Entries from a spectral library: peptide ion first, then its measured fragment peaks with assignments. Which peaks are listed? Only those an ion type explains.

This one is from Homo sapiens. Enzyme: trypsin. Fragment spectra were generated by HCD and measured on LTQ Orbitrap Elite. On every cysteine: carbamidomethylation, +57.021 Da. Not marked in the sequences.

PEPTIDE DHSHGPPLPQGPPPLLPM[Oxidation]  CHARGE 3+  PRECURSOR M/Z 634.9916
* 127.086	1.3% [int. GP-CO]
* 155.081	2.1% [int. GP]
* 166.053	19.0% [y1]
* 183.149	1.8% [int. PL-CO]
* 195.113	2.2% [int. PP]
* 199.108	14.4% [y2-CH4SO]
* 211.145	1.8% [int. PL]
* 226.118	2.4% [int. PQ]
* 245.095	1.3% [y2-H2O]
* 252.134	2.3% [int. GPP]
* 253.092	2.1% [b2]
* 263.106	100.0% [y2]
* 283.140	4.7% [int. PQG]
* 308.197	4.0% [int. PPL]
* 316.132	2.5% [b6 2+]
* 364.659	2.6% [b7 2+]
* 376.188	3.1% [y3]
* 380.193	1.6% [int. PQGP]
* 405.250	6.1% [int. PPLP]
* 421.201	4.9% [b8 2+]
* 421.280	3.0% [int. PPLL]
* 459.176	1.4% [b4-H2O]
* 477.181	2.3% [b4]
* 518.330	3.0% [int. PPPLL]
* 533.757	2.0% [b10 2+]
* 534.200	4.5% [b5]
* 553.263	1.8% [b11-H2O 2+]
* 553.756	1.4% [b11-NH3 2+]
* 554.255	1.8% [b11-NH3 2+ iso1]
* 562.266	12.1% [b11 2+]
* 602.279	2.5% [b12-NH3 2+]
* 610.793	12.7% [b12 2+]
* 650.317	1.7% [b13-H2O 2+]
* 650.817	1.8% [b13-H2O 2+ iso1]
* 659.311	12.7% [b13 2+]
* 698.833	1.0% [b14-H2O 2+]
* 707.849	4.1% [b14 2+]
* 764.388	4.7% [b15 2+]
* 813.396	5.1% [a8]
* 820.918	1.5% [b16 2+]
* 823.389	2.6% [b8-H2O]
* 841.393	20.4% [b8]
* 1066.510	5.1% [b10]
* 1105.526	1.1% [b11-H2O]
* 1123.529	9.6% [b11]
* 1192.583	1.2% [a12]
* 1220.569	3.0% [b12]
Certainty: confident, 99%

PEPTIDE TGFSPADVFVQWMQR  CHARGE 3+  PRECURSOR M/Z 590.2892
* 120.081	100.0% [imm F]
* 131.081	3.1% [a2]
* 141.101	2.9% [int. PA-CO]
* 159.076	5.2% [b2]
* 159.091	18.6% [imm W]
* 169.096	3.9% [int. PA]
* 175.119	14.1% [y1]
* 219.149	7.4% [int. VF-CO]
* 228.134	7.7% [int. VQ]
* 235.107	2.1% [int. FS]
* 247.144	3.7% [int. VF]
* 256.128	2.6% [int. SPA]
* 284.123	22.3% [int. PAD]
* 286.150	7.8% [y2-NH3]
* 302.136	2.7% [y4-NH3 2+]
* 303.177	13.0% [y2]
* 306.144	7.5% [b3]
* 371.156	9.7% [int. SPAD]
* 375.164	4.8% [b4-H2O]
* 383.191	8.7% [int. PADV]
* 393.176	4.2% [b4]
* 417.190	2.4% [y3-NH3]
* 434.217	24.8% [y3]
* 490.227	2.1% [b5]
* 561.262	3.9% [b6]
* 603.273	3.3% [y4-NH3]
* 620.297	52.4% [y4]
* 658.282	8.6% [b7-H2O]
* 676.295	18.9% [b7]
* 731.329	17.0% [y5-NH3]
* 748.353	61.6% [y5]
* 757.348	9.1% [b8-H2O]
* 775.364	15.0% [b8]
* 830.401	3.0% [y6-NH3]
* 847.422	36.8% [y6]
* 904.422	4.1% [b9-H2O]
* 922.432	6.6% [b9]
* 994.493	17.6% [y7]
* 1208.585	4.4% [y9]
* 1279.631	3.4% [y10]
Certainty: confident, 99%

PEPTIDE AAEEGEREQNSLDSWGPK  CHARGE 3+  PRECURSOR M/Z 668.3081
* 129.102	10.9% [y1-H2O]
* 143.081	78.4% [b2]
* 147.113	6.0% [y1]
* 155.082	10.0% [int. GP]
* 159.091	15.4% [imm W]
* 173.092	16.2% [int. AE-CO]
* 201.086	16.7% [int. AE]
* 226.155	11.4% [y2-H2O]
* 231.097	7.0% [int. EE-CO]
* 241.081	11.3% [int. EE-H2O]
* 244.137	7.2% [y4 2+]
* 244.166	42.3% [y2]
* 259.092	8.3% [int. EE]
* 272.124	19.0% [b3]
* 283.175	7.0% [y3-H2O]
* 301.187	62.9% [y3]
* 487.264	17.1% [y4]
* 574.295	46.1% [y5]
* 689.324	54.2% [y6]
* 708.840	17.0% [y12 2+]
* 773.362	13.3% [y13 2+]
* 792.866	7.7% [y14-H2O 2+]
* 793.364	17.7% [y14-NH3 2+]
* 801.879	100.0% [y14 2+]
* 857.390	16.1% [y15-H2O 2+]
* 857.886	21.4% [y15-NH3 2+]
* 866.396	93.2% [y15 2+]
* 889.439	19.1% [y8]
* 921.918	29.3% [y16-H2O 2+]
* 930.922	89.0% [y16 2+]
* 966.440	12.5% [y17 2+]
* 966.943	20.3% [y17 2+ iso1]
* 1003.484	13.1% [y9]
Certainty: confident, 99%

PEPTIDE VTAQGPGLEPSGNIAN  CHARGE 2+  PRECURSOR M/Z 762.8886
* 133.061	100.0% [y1]
* 173.128	19.4% [a2]
* 183.112	22.0% [b2-H2O]
* 187.071	53.5% [y2-NH3]
* 201.123	35.9% [b2]
* 204.098	69.9% [y2]
* 254.149	21.2% [b3-H2O]
* 285.156	20.0% [int. GNI]
* 356.153	76.2% [int. PSGN]
* 397.208	29.4% [int. PGLE]
* 400.220	19.1% [b4]
* 469.236	57.0% [int. PSGNI]
* 540.274	34.1% [int. PSGNIA]
* 557.275	19.9% [y6-H2O]
* 655.301	28.2% [y7-NH3]
* 672.328	87.6% [y7]
* 706.384	19.5% [b8-H2O]
* 724.400	38.8% [b8]
* 835.431	30.6% [b9-H2O]
* 836.425	32.1% [b9-NH3]
* 853.436	91.9% [b9]
* 1094.545	20.2% [b12]
* 1208.582	31.2% [b13]
Certainty: confident, 99%

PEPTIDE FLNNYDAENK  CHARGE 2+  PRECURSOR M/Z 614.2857
* 120.081	100.0% [imm F]
* 129.102	36.6% [y1-H2O]
* 130.086	4.6% [y1-NH3]
* 136.075	10.4% [imm Y]
* 147.112	13.0% [y1]
* 229.093	6.3% [int. NN]
* 233.165	46.9% [a2]
* 244.129	6.4% [y2-NH3]
* 261.157	18.5% [b2]
* 390.197	5.0% [y3]
* 461.235	12.0% [y4]
* 576.258	12.3% [y5]
* 739.324	9.4% [y6]
* 853.368	10.2% [y7]
* 967.411	27.7% [b8]
* 1080.496	4.8% [y9]
Certainty: confident, 99%